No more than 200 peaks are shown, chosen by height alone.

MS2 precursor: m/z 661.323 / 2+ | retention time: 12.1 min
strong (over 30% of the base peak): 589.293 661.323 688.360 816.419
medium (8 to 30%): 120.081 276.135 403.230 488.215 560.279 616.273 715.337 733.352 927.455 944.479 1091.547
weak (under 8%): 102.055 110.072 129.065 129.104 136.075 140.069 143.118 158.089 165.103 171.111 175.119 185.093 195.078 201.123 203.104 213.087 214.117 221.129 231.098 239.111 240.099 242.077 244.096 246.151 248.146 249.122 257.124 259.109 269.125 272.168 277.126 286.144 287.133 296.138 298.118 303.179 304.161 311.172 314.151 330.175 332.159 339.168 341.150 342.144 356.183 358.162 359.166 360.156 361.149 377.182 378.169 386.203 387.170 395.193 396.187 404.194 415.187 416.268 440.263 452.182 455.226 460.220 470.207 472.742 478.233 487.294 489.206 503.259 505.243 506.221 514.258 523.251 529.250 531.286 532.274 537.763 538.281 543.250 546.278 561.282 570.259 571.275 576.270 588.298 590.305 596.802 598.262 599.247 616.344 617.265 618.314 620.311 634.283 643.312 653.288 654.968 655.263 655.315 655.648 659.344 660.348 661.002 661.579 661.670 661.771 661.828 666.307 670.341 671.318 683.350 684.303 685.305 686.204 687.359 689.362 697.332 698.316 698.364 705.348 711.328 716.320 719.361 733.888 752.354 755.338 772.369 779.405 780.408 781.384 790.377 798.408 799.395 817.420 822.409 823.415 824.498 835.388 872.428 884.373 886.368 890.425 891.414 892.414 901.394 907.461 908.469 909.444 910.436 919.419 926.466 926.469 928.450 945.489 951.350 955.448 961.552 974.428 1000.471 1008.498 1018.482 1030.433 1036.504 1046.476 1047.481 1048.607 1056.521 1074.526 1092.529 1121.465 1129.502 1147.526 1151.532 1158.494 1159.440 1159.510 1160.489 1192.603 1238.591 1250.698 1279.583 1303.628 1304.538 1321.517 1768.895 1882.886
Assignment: ETFQQVGEVER
Probability: 0.99
Molecular formula: C56H88N16O21 | Calculated monoisotopic mass: 1320.6310 Da | Backbone bonds with an ion: 10 of 10 | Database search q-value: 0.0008 | Neutral mass: 1320.631 Da
Annotated peaks:
ion	m/z
a1	102.055
imm F	120.081
y1	175.119
a2	203.104
b2-H2O	213.087
internal TF-CO	221.129
b2	231.098
internal TF	249.122
internal QQ	257.124
internal FQ	276.135
y5-H2O^2+	286.144
y2-NH3	287.133
y2	304.161
internal EVE	358.162
b3-H2O	360.156
internal TFQ	377.182
b3	378.169
y3-NH3	386.203
y3	403.230
internal FQQ	404.194
y8^2+	472.742
a4	478.233
b4-H2O	488.215
internal FQQV	503.259
internal TFQQ	505.243
b4	506.221
y4-H2O	514.258
y4	532.274
y9-NH3^2+	537.763
y9^2+	546.278
y5	589.293
y10^2+	596.802
b5-H2O	616.273
b5	634.283
precursor^2+	661.323
y6	688.360
y6 isotope	689.362
b6-H2O	715.337
b6-NH3	716.320
b6	733.352
b7-H2O	772.369
b7	790.377
y7-H2O	798.408
y7-NH3	799.395
y7	816.419
y7 isotope	817.420
a8	891.414
a8 isotope	892.414
b8	919.419
y8-H2O	926.469
y8-NH3	927.455
y8-NH3 isotope	928.450
y8	944.479
y8 isotope	945.489
b9-H2O	1000.471
b9	1018.482
y9-NH3	1074.526
y9	1091.547
b10	1147.526
y10	1192.603

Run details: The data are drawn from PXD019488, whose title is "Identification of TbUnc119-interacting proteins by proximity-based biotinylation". Derived from Trypanosoma brucei. The sample: strain: procyclic form; material: cells; genotype: N-terminal BioID2 fusion of TbUnc119 (3HA-BioID2-TbUnc119), cumate-inducible; treatment: proximity biotinylation bait: TbUnc119; extract: streptavidin affinity-purified biotinylated proteins, on-bead trypsin digest. Proteolysis: trypsin. What were the spectra measured on? TripleTOF 5600.